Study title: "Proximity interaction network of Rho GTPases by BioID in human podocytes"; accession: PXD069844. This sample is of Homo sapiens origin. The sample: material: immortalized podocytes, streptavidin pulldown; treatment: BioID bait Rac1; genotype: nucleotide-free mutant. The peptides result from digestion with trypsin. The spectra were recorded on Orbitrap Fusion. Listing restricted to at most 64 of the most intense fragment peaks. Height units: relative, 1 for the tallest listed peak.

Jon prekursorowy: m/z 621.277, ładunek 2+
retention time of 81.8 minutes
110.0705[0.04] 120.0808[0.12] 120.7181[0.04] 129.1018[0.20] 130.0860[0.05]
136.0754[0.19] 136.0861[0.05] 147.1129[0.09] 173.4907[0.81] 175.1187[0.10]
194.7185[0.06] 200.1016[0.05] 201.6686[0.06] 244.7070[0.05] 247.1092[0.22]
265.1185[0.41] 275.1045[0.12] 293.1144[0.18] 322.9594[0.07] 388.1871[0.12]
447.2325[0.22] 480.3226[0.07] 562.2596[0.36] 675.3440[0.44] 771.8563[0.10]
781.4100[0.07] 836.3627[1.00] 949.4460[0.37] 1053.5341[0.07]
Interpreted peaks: 175.12 y1 | 447.23 y4 | 562.26 y5 | 675.34 y6 | 836.36 y7 | 949.45 y8 | 293.11 b2 | 275.10 b2-18 | 388.19 b3-18 | 265.12 a2 | 136.08 immonium Y
Best match: EYLC[Carboxymethyl]LDNSAR
Confidence: almost certain, 99%
Mods: carboxymethylation on C4; Elemental formula: C51H80N14O20S; Calculated mass: 1240.5394 Da; Bond coverage: 6 of 9; Protein: Cell surface hyaluronidase CEMIP2 (CEMIP2, Q9UHN6); Residues: 747-756; Species: Homo sapiens; Neutral mass: 1240.539 Da; Residues the ladder does not order: E1-Y2, N7-A9